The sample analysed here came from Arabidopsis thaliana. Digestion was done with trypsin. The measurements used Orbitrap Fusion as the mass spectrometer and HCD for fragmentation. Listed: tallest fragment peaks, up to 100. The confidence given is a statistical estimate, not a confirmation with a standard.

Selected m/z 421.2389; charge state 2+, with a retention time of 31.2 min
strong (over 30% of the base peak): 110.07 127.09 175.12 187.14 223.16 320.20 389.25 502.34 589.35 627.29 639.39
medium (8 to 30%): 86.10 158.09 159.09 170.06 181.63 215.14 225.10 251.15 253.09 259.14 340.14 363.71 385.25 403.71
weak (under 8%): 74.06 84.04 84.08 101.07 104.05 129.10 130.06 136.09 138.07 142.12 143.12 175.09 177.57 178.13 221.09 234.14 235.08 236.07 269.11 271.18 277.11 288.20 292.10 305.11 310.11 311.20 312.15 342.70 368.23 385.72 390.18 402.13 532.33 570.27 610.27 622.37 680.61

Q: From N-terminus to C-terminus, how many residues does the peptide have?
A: The peptide is 7 residues long.

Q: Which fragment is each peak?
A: imm T at 74.06 | imm L/I at 86.10 | imm M at 104.05 | imm H at 110.07 | y1-NH3 at 158.09 | y1 at 175.12 | b2 at 269.11 | y2-NH3 at 271.18 | y2 at 288.20 | a3 at 312.15 | b3 at 340.14 | y3 at 389.25 | y4 at 502.34

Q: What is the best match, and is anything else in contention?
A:
#1 HMALTLR - 95%

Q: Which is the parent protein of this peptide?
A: ABC transporter G family member 41 (ABCG41, Q7PC83), residues 1285 to 1291 (not unique: other genes encoding it, 3).

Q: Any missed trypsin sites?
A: Zero.

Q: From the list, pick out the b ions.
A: b2 and b3.

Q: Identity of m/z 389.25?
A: Peak m/z 389.25 -> y3: the last 3 residues (TLR), charge 1+.